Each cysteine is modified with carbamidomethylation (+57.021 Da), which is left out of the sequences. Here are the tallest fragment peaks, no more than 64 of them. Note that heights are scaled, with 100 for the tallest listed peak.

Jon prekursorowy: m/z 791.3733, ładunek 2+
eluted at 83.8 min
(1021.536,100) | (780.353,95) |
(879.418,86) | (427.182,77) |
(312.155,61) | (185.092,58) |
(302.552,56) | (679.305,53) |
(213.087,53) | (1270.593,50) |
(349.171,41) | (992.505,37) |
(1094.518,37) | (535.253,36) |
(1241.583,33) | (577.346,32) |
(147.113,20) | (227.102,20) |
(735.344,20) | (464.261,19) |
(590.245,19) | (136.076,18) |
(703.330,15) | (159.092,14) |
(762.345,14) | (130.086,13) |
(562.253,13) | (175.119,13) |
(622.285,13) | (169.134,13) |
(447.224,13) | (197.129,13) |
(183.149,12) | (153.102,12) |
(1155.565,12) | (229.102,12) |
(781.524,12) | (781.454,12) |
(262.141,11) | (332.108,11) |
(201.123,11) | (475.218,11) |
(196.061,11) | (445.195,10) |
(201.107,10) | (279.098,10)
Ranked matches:
- DPVDYIVTGSWSDK, probability 0.99
Mods: none; Bond coverage: 12 of 13; Species: Cajanus cajan
Assignments:
(1021.536,100) ? | (780.353,95) y7 |
(879.418,86) y8 | (427.182,77) b4 |
(312.155,61) b3 | (185.092,58) a2 |
(302.552,56) ? | (679.305,53) y6 |
(213.087,53) b2 | (1270.593,50) y11 |
(349.171,41) y3 | (992.505,37) y9 |
(1094.518,37) ? | (535.253,36) y4 |
(1241.583,33) ? | (577.346,32) ? |
(147.113,20) y1 | (227.102,20) ? |
(735.344,20) ? | (464.261,19) ? |
(590.245,19) b5 | (136.076,18) immonium Y |
(703.330,15) b6 | (159.092,14) immonium W |
(762.345,14) y7-18 | (130.086,13) y1-17 |
(562.253,13) a5 | (175.119,13) ? |
(622.285,13) y5 | (169.134,13) PV-28 internal |
(447.224,13) ? | (197.129,13) PV internal |
(183.149,12) ? | (153.102,12) ? |
(1155.565,12) y10 | (229.102,12) ? |
(781.524,12) ? | (781.454,12) ? |
(262.141,11) y2 | (332.108,11) ? |
(201.123,11) VT internal | (475.218,11) PVDY internal |
(196.061,11) ? | (445.195,10) ? |
(201.107,10) ? | (279.098,10) DY internal

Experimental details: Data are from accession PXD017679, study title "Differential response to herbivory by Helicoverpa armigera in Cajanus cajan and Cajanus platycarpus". The origin of the sample is Cajanus cajan. Conditions of this sample: material: leaf. Cleaved with trypsin. The instrument in this experiment was Q Exactive HF.